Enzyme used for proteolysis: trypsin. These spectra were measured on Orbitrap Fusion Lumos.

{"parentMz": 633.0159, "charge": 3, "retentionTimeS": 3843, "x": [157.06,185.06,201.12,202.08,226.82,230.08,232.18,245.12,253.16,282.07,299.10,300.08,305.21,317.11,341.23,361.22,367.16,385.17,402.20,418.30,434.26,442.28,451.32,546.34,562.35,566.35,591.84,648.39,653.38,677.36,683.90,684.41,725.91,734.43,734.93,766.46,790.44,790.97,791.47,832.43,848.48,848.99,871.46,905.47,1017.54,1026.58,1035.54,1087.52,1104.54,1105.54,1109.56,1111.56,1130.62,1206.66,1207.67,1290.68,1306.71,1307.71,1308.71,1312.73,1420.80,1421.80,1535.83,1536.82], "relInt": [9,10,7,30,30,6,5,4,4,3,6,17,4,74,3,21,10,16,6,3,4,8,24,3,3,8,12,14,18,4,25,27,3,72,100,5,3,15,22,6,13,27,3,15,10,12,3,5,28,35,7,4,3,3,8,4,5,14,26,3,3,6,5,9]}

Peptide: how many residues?
It contains 14 residues.

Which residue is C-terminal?
Lysine, symbol K.

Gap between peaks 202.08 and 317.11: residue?
That is a gap of 115.03, so it matches aspartate (D) (residue mass 115.03).

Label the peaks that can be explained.
734.93 → y10 2+ 13C
317.11 → b3
734.43 → y10 2+
202.08 → b2
684.41 → y9 2+ 13C
848.99 → y12 2+ 13C
683.90 → y9 2+
451.32 → y1
791.47 → y11 2+ 13C
653.38 → y3
300.08 → b3-NH3
790.97 → y11 2+
648.39 → y8 2+
848.48 → y12 2+
1026.58 → y6
591.84 → y7 2+
185.06 → b2-NH3
566.35 → y2
442.28 → internal TALR
201.12 → internal LS
230.08 → internal ND
299.10 → b3-H2O
766.46 → y4
305.21 → intact tag
871.46 → b8
341.23 → internal ALR
725.91 → y10-NH3 2+

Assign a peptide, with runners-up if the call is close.
SNDITALRPYLSDK[TMTpro]
Confidence: 99%